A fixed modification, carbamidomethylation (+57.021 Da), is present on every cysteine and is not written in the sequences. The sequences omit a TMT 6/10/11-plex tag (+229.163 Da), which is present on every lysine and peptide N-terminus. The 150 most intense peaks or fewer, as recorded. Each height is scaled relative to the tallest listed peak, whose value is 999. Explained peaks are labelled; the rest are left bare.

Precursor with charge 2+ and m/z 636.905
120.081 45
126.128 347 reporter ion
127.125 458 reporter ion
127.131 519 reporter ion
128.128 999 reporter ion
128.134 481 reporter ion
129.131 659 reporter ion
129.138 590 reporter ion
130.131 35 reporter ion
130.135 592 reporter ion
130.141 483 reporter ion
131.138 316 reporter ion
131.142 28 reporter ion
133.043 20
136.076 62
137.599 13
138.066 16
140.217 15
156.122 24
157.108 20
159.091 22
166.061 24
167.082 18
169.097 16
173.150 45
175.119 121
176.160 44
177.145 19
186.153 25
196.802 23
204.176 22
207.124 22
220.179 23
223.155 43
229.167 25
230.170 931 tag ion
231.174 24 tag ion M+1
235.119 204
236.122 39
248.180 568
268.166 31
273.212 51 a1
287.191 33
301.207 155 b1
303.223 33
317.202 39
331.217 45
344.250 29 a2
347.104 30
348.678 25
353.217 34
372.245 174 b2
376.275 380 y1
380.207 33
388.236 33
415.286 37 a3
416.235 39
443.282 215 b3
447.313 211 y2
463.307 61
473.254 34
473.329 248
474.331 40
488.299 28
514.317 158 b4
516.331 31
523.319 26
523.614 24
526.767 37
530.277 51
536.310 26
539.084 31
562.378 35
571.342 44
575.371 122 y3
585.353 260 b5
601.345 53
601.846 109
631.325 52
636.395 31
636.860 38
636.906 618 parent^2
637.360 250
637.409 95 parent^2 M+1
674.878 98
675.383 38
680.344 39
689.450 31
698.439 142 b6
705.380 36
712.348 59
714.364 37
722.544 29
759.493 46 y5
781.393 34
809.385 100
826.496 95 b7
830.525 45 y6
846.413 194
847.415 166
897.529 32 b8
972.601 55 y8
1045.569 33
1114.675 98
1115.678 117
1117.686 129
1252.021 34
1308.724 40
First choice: AAAAALQAK (0.99)
Modified residues: only the fixed ones | Molecular formula: C51[13C]8H103N13[15N]2O15 | Share of listed intensity explained: 68% | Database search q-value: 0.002 | Organism: Homo sapiens | Peptide ends: one end was not made by the enzyme

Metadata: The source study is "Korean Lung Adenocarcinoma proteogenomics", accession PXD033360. The sample under study is from Homo sapiens. Experimental condition: material: lung tissue; clinical group: never-smoker lung adenocarcinoma without EGFR or ALK alteration; extract: tryptic peptides, high-pH reversed-phase fraction, global proteome; fraction: 14. Proteolysis: trypsin. The instrument was Q Exactive, and the fragmentation method was HCD.